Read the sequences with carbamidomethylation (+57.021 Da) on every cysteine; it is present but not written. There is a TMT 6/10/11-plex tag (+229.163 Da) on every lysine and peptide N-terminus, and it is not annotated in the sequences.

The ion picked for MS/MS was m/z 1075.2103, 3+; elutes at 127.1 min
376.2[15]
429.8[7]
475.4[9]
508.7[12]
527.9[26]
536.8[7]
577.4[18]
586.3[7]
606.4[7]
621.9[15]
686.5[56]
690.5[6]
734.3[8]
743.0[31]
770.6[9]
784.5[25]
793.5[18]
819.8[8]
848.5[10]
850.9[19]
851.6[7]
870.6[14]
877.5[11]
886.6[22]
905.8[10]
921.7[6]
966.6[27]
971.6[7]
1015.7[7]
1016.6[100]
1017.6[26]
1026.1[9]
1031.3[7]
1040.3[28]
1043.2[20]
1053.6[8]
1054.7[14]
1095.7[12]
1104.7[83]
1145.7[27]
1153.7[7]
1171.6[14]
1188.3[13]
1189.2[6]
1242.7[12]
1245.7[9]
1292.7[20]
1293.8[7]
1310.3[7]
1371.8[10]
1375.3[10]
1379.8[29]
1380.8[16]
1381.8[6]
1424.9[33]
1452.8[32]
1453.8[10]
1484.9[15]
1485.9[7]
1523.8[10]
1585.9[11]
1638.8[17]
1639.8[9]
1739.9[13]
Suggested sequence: AYHEQLTVAEITN(+0.98)ACFEPANQMVK
Conf.: firm
PTMs: deamidation on N13
Molecular formula: C136[13C]8H225N33[15N]2O44S2
Calculated monoisotopic mass: 3222.6095 Da
Backbone bonds with an ion: 18 of 23
Protein match: Tubulin alpha-1C chain (TUBA1C, Q9BQE3)
Position in protein: 281-304
Order taken from the database: A1-Q5, P18-A19
Explained peaks:
- 376.2: y1+
- 475.4: y2+
- 606.4: y3+
- 848.5: y5+
- 1016.6: y7+
- 1145.7: y8+
- 1292.7: y9+
- 1452.8: y10+
- 1523.8: y11+
- 1638.8: y12+
- 819.8: y12++
- 1739.9: y13+
- 870.6: y13++
- 429.8: b5++
- 971.6: b6+
- 536.8: b7++
- 1171.6: b8+
- 586.3: b8++
- 1242.7: b9+
- 621.9: b9++
- 1371.8: b10+
- 686.5: b10++
- 1484.9: b11+
- 743.0: b11++
- 1585.9: b12+
- 793.5: b12++
- 850.9: b13++
- 886.6: b14++
- 966.6: b15++
- 1040.3: b16++
- 1104.7: b17++
- 1245.7: b20++
- 1375.3: b22++
- 1424.9: b23++
- 1054.7: b7-H2O+
- 1153.7: b8-H2O+
- 784.5: b12-H2O++
- 877.5: b14-H2O++
- 1095.7: b17-H2O++
- 1017.6: y7+ isotope
- 1293.8: y9+ isotope
- 1453.8: y10+ isotope
- 1485.9: b11+ isotope
- 1639.8: y12+ isotope

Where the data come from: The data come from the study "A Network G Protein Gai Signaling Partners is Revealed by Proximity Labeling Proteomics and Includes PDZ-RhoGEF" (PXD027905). Sample origin: Homo sapiens. Proteins were digested with trypsin. Acquisition details: instrument Orbitrap Fusion, fragmentation CID. Fragment m/z values are accurate only to about 0.5.